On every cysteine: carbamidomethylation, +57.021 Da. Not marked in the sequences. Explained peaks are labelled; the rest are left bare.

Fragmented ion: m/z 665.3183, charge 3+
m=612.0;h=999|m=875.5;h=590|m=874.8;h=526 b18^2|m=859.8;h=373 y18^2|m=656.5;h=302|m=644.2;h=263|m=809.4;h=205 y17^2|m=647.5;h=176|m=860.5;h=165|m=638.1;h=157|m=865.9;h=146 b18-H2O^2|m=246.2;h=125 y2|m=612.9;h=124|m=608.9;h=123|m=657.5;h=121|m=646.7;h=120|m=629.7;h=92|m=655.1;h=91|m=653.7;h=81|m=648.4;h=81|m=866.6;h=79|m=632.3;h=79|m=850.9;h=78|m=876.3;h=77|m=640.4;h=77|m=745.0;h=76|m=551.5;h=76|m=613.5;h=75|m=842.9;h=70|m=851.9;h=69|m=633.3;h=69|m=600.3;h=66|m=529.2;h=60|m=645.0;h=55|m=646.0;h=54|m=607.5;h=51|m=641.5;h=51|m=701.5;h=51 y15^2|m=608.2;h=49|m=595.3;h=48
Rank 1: M[Oxidation]KTESASSAQSAGRPGADAR
Assignment confidence: very likely
Monoisotopic mass: 1992.9283 Da
Precursor mass error: +2.4 ppm
Intensity explained: 23%
Backbone bonds with an ion: 4 of 19
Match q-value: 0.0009
Stretches of unproven order: M1-K2, E4-S5, A6-D18, A19-R20

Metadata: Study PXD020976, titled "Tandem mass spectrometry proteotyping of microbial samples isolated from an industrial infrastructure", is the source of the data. Enzymatic digestion was performed using trypsin. Mass spectrometer: LTQ Orbitrap. Expect fragment mass errors of up to 0.5 m/z.